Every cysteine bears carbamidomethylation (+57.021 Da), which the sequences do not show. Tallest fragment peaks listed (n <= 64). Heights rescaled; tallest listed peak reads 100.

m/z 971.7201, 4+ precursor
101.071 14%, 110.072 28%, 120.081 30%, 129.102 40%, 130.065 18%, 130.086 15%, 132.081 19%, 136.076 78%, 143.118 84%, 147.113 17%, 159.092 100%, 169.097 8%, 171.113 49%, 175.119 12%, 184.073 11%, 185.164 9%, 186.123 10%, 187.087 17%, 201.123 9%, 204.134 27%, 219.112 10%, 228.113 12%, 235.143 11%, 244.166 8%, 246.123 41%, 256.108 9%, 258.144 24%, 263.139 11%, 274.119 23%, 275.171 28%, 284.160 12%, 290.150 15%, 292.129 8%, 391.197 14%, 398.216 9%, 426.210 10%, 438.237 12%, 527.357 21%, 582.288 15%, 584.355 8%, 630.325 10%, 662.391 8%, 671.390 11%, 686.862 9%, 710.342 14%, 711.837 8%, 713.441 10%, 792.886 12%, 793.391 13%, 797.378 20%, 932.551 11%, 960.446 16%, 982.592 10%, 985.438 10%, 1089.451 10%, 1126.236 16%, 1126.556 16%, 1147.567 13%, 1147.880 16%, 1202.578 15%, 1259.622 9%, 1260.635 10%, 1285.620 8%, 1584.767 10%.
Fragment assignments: no ion series assigned
Hits: no reliable match

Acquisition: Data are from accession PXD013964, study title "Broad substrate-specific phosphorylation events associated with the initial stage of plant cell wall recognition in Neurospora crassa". Biological source: Neurospora crassa. Experimental condition: strain: FGSC 2489; genotype: wild type; medium: Vogel's salts, pre-grown on 2% sucrose; treatment: glucomannodextrins; dose: 2 mM; time: 2 minute. Cleavage enzyme: trypsin. Data were collected on Q Exactive.